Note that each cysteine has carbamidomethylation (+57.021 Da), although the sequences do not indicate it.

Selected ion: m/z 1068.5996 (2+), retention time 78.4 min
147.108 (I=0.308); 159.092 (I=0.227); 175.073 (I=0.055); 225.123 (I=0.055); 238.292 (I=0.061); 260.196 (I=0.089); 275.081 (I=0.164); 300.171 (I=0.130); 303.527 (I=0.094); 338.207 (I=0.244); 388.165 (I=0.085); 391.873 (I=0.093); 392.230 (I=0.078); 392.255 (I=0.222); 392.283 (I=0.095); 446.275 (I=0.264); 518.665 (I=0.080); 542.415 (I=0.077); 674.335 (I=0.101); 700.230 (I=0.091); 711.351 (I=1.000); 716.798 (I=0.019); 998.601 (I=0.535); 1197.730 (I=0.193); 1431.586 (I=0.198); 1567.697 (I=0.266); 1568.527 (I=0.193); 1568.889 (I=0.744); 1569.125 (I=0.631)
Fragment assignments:
260.196  y_2 +LK
446.275  y_3 +W
998.601  y_9
1197.730  y_11 +AK
225.123  b_2 +(pyro)-QI
338.207  b_3 +I
711.351  b_6 +CNV
275.081  internal-CN
300.171  internal-IW
388.165  internal-ICN
159.092  imm. W
Top candidate: (pyro)-QIICNVLDAKPAATVIWLK, 90%
Modified residues: cyclisation to pyroglutamate on the N-terminus
Chemical formula: C99H162N24O26S
Theoretical neutral mass: 2135.1813 Da
Error: +1.6 ppm
Share of listed intensity explained: 47%
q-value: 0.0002
Protein match: Hemicentin-1 (A0A5K4FDL1)
Taxon: Schistosoma mansoni
Residues whose order the peaks leave open: Q1-I2, C4-V6, L7-D8, A9-K10, P11-I16, L18-K19

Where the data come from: The sample under study is from Schistosoma mansoni. Recorded for this sample: material: esophageal fragment; time: adult, 45 days after mouse infection. enzyme=trypsin.